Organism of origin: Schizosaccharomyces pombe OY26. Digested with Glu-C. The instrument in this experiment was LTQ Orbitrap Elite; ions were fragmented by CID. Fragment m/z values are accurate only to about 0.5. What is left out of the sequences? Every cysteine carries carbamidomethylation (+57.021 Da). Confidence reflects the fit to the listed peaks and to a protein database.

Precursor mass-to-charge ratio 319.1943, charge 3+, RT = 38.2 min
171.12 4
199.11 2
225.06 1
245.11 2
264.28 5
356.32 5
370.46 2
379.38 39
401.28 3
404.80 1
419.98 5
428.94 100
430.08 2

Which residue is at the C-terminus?
Glutamate (E).

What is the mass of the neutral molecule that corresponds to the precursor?
954.561 Da, found by subtracting 1.00728 from the m/z and multiplying the difference by 3.

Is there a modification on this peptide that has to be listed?
No.

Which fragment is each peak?
401.28 y3 +RPE; 379.38 y6++ +RSL; 428.94 y7++ +V; 356.32 b6++; 419.98 y7-H2O++; 171.12 a2

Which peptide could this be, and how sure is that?
* VVRSLRPE - 99%

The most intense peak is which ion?
m/z 428.94 is y7++: the last 7 residues (VRSLRPE), charge 2+.

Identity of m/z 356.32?
What appears at m/z 356.32 is b6++, namely the first 6 residues (VVRSLR), charge 2+.

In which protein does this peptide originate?
Probable ketol-acid reductoisomerase, mitochondrial (ilv5, P78827), residues 393 to 400.